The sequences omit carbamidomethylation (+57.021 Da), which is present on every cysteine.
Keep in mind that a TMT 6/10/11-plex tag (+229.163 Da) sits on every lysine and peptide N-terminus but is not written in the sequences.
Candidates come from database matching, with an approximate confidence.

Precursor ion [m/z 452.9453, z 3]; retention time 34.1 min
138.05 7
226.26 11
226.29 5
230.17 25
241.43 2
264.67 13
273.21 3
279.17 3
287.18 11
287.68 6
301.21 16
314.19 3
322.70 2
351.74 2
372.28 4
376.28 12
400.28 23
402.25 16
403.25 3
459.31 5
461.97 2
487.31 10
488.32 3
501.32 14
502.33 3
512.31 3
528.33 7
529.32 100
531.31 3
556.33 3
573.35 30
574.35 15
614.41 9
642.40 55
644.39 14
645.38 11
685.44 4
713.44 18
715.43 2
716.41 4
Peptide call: AVELAANT(-18.01)K (prob. 90%)
Calculated monoisotopic mass: 1355.8178 Da
Organism: Homo sapiens
Residues the ladder does not order: none
Labelled peaks: 230.17 is cleaved tag | 273.21 is a1+ | 287.18 is y3++ | 301.21 is b1+ | 314.19 is y4-NH3++ | 322.70 is y4++ | 372.28 is a2+ | 376.28 is y1+ | 400.28 is b2+ | 459.31 is y2+ | 501.32 is a3+ | 529.32 is b3+ | 556.33 is y3-NH3+ | 573.35 is y3+ | 614.41 is a4+ | 642.40 is b4+ | 644.39 is y4+ | 685.44 is a5+ | 713.44 is b5+ | 715.43 is y5+

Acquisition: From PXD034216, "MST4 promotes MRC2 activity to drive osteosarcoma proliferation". Organism(s): Homo sapiens. Sample details: strain: SaOS-2; material: osteosarcoma cells; tmt mix: MST4 overexpression and empty vector control, three replicates each. Peptides were produced with trypsin as the protease. Spectra were acquired by HCD fragmentation; the instrument was Orbitrap Fusion.